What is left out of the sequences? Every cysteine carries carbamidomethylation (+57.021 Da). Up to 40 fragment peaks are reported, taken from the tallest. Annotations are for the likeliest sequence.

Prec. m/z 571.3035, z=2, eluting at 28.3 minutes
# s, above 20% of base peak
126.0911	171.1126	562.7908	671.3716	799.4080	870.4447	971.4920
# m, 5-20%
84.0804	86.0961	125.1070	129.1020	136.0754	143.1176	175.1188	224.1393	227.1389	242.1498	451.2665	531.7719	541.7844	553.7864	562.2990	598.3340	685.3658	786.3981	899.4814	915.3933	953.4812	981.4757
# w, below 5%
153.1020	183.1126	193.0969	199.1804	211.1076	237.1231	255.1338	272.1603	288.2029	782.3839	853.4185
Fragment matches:
175.1188  y1+
288.2029  y2+
451.2665  y3+
598.3340  y4+
685.3658  y5+
799.4080  y6+
870.4447  y7+
971.4920  y8+
171.1126  b1+
272.1603  b2+
782.3839  y6-NH3+
853.4185  y7-NH3+
953.4812  y8-H2O+
255.1338  b2-NH3+
143.1176  a1+
562.2990  p-H2O++
562.7908  p-NH3++
84.0804  K-NH3 immonium
86.0961  L/I immonium
136.0754  Y immonium
Match: (+42.01)-KTANSFYLR
Est. probability: 0.90
Lower-ranked matches: n/a
Modifications: acetylation on the N-terminus
Mass error: -0.3 ppm
Bond coverage: 8 of 8
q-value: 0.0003
Measured neutral mass: 1140.592 Da

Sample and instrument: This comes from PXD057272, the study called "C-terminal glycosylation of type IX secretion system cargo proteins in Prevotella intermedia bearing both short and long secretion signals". Sample species: Prevotella intermedia ATCC 25611 = DSM 20706. Recorded for this sample: strain: ATCC 25611; medium: brain-heart infusion and tryptic soy broth with hemin, vitamin K and cysteine; time: 24 h growth. Peptides were produced with trypsin as the protease. Instrument | Orbitrap Fusion Lumos.